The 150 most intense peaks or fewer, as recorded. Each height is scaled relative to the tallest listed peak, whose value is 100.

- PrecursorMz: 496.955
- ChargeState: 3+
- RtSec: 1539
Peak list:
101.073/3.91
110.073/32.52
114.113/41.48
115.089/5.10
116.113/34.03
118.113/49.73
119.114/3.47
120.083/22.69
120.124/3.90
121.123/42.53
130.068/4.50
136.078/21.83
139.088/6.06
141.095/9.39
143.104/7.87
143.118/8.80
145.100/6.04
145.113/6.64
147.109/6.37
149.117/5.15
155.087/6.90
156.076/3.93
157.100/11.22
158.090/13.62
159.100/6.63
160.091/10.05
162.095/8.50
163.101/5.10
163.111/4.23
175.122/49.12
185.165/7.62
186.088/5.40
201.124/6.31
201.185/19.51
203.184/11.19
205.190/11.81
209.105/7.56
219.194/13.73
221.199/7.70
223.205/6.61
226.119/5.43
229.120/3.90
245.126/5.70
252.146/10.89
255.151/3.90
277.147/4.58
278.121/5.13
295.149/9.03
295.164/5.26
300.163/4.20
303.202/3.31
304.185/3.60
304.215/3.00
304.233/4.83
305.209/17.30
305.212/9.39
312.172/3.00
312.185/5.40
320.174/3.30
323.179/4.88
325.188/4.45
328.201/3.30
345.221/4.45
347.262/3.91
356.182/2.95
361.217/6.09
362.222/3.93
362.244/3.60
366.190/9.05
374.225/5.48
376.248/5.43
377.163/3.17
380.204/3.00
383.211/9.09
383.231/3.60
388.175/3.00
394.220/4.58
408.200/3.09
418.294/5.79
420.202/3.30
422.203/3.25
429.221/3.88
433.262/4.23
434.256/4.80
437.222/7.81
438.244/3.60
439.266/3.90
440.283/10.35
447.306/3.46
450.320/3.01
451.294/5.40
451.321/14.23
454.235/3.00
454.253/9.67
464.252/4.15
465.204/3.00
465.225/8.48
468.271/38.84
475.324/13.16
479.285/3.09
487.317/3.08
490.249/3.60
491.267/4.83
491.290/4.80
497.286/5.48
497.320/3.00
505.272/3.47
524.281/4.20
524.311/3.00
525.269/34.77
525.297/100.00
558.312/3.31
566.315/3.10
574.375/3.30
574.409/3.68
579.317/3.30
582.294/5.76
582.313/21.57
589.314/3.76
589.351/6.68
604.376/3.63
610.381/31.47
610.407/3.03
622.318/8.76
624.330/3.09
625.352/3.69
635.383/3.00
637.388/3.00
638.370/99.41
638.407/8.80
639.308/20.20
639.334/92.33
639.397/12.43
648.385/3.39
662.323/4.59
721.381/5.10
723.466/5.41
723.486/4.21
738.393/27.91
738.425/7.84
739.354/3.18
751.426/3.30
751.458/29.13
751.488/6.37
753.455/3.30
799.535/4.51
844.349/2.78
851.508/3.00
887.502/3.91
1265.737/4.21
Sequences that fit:
  [iTRAQ8plex]-YGLLVGGAAAHR	secure
Mods: an iTRAQ 8-plex tag on the N-terminus; Molecular formula: C60[13C]7H109N20[15N]O17; Calculated monoisotopic mass: 1487.8516 Da; Explained intensity: 51%; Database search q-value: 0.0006; Protein: Nicotinate-nucleotide pyrophosphorylase [carboxylating] (QPRT, A0ABI8AAB2); Taxon: Felis catus
Fragment matches: y1 175.12; y2 312.17; y3 383.21; y4 454.25; y6 582.31; y7 639.33; y7(2+) 320.17; y8 738.39; b1 468.27; b2 525.30; b3 638.37; b4 751.46; y1-17 158.09; y2-17 295.15; y3-17 366.19; y4-17 437.22; y8-17 721.38; a1 440.28; a3 610.38; a4 723.47; parent-17(3+) 491.29; GGA internal 186.09; Imm-H 110.07; Imm-Y 136.08; intact tag 305.21; reporter ion 114.11; reporter ion 116.11; reporter ion 118.11; reporter ion 119.11

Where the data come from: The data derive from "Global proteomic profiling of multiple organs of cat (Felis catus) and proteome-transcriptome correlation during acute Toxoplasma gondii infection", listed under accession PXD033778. The sample material stems from Felis catus. Recorded for this sample: time: 7 days post-infection. Enzyme used for proteolysis: trypsin. Instrument used: TripleTOF 5600.